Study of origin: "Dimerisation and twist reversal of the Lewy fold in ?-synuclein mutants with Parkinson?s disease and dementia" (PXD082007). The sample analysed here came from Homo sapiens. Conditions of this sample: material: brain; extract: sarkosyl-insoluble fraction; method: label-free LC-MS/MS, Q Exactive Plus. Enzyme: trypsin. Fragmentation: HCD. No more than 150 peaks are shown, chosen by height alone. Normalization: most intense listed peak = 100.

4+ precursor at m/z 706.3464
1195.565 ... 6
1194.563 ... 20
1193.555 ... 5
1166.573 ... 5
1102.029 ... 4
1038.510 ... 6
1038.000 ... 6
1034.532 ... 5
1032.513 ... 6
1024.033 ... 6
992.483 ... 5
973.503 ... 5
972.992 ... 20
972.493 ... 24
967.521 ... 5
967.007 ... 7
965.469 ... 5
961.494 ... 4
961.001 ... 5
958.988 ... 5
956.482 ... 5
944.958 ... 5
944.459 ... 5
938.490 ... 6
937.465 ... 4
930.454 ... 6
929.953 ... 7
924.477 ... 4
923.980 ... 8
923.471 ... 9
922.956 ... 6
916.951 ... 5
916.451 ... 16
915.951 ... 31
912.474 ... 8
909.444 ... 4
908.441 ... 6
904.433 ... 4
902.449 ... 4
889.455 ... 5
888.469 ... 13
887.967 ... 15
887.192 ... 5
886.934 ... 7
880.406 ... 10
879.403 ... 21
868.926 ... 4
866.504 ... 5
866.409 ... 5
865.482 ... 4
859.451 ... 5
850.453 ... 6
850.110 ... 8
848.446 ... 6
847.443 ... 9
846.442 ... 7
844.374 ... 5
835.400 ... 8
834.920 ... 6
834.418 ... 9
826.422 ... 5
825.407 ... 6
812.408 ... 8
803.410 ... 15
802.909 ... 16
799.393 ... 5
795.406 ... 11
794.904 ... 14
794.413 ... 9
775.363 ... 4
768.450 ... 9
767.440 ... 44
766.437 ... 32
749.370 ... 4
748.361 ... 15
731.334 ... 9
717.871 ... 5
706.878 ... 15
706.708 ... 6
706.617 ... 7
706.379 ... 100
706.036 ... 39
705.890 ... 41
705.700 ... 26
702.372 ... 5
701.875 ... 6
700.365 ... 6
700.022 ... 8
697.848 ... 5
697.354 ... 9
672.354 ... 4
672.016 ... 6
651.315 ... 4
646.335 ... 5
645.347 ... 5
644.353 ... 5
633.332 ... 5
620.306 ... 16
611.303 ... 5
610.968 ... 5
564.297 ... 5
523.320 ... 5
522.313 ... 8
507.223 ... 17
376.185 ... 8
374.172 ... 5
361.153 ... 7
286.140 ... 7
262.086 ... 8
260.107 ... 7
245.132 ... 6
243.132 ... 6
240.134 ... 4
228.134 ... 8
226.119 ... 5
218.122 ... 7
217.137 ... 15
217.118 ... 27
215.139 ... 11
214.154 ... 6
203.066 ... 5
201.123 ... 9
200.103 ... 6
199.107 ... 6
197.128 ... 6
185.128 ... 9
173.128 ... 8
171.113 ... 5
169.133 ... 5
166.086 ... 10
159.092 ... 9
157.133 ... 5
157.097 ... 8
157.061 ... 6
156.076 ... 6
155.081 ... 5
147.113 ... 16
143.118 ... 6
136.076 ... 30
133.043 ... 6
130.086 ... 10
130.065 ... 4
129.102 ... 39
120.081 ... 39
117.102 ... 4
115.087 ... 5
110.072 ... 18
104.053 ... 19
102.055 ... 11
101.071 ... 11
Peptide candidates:
#1 VGEMETKEKPKPTPDYLMQLMNDK (99%)
Formula: C122H200N30O40S3 | Precursor error: -4.8 ppm | Bonds covered: 12 of 23 | Organism: Homo sapiens | Order not shown by the fragments: M4-K7, E8-D15, N22-D23
Fragment assignments:
| m/z | ion |
|---|---|
| 101.071 | imm. Q |
| 102.055 | imm. E |
| 104.053 | imm. M |
| 129.102 | a2 |
| 130.086 | y1-NH3 |
| 136.076 | imm. Y |
| 147.113 | y1 |
| 157.097 | b2 |
| 286.140 | b3 |
| 376.185 | y3 |
| 507.223 | y4 |
| 610.968 | b16+++ |
| 611.303 | b16+++ 13C |
| 620.306 | y5 |
| 731.334 | y6-NH3 |
| 748.361 | y6 |
| 749.370 | y6 13C |
| 775.363 | b7 |
| 825.407 | b15-H2O++ |
| 834.418 | b15++ |
| 834.920 | b15++ 13C |
| 879.403 | y7 |
| 880.406 | y7 13C |
| 886.934 | y15-H2O++ |
| 908.441 | y23+++ |
| 915.951 | b16++ |
| 916.451 | b16++ 13C |
| 916.951 | b16++ 13C2 |
| 972.493 | b17++ |
| 972.992 | b17++ 13C |
| 992.483 | y8 |